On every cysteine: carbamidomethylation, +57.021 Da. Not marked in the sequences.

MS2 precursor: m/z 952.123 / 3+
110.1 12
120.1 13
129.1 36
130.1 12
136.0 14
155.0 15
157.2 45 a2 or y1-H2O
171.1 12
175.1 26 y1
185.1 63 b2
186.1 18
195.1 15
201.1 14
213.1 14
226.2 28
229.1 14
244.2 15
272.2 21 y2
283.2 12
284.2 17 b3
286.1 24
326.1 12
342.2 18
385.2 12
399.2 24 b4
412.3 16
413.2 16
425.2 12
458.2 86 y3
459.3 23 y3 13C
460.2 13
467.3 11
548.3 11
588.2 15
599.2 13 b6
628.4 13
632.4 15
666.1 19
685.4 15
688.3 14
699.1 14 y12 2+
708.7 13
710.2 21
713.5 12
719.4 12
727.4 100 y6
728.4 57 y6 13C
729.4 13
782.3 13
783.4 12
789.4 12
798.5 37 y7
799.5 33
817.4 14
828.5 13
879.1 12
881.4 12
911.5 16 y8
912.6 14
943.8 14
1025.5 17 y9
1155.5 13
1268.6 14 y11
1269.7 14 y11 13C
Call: IAVDLSDQEEETAGKNENLAPGDWPR
Confidence: 0.99
Also possible: n/a
Modifications: none
Molecular formula: C121H188N34O46
Calculated mass: 2853.3417 Da
Protein: tRNA (guanine(26)-N(2))-dimethyltransferase (Trmt1, Q3TX08)
Precursor neutral mass: 2853.347 Da

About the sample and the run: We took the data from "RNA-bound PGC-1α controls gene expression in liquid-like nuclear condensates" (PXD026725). The sample was obtained from Mus musculus. The study asks how the C-terminal domain of the transcriptional coactivator PGC-1α binds RNA and assembles protein complexes in muscle cells. Recombinant His-tagged PGC-1α CTD was used to pull down interacting proteins from C2C12 myotube nuclear extracts, with or without RNase treatment, against no-bait controls; TMT proteomics was also performed. Proteins were proteolysed with trypsin. Fragment tolerance: 0.5 m/z.